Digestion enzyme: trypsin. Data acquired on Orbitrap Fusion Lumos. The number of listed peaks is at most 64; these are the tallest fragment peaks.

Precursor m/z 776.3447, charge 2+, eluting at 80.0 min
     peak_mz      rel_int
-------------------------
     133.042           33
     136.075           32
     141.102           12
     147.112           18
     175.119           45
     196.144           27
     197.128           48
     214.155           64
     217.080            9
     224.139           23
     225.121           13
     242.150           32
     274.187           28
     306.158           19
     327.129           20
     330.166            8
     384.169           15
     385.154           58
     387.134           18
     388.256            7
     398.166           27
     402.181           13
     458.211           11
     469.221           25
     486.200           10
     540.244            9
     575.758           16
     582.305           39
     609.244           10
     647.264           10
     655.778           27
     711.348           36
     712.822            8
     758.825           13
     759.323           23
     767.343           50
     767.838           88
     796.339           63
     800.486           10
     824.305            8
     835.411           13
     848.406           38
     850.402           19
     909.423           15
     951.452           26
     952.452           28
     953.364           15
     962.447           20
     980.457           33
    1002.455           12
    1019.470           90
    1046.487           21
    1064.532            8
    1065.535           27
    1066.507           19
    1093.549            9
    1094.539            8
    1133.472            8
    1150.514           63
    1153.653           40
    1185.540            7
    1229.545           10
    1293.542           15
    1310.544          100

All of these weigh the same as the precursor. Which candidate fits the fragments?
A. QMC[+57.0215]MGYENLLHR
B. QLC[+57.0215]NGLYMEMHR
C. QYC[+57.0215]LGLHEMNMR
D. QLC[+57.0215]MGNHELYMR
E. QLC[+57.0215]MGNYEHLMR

QLC[+57.0215]MGNHELYMR (D).

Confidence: 0.99
Marked peaks: [(1310.544, "y10"), (1019.470, "y8"), (767.838, "precursor-NH3^2"), (214.155, "a2"), (1150.514, "y9"), (385.154, "b3-NH3"), (767.343, "precursor-H2O^2"), (175.119, "y1"), (582.305, "y4"), (848.406, "y6"), (711.348, "y5"), (133.042, "C(cam) immonium"), (242.150, "b2"), (136.075, "Y immonium"), (655.778, "y10^2"), (469.221, "y3"), (224.139, "b2-H2O"), (962.447, "y7"), (306.158, "y2"), (575.758, "y9^2"), (384.169, "b3-H2O"), (953.364, "b8-NH3"), (402.181, "b3"), (225.121, "b2-NH3"), (1002.455, "y8-NH3"), (647.264, "y10-NH3^2"), (1133.472, "y9-NH3")]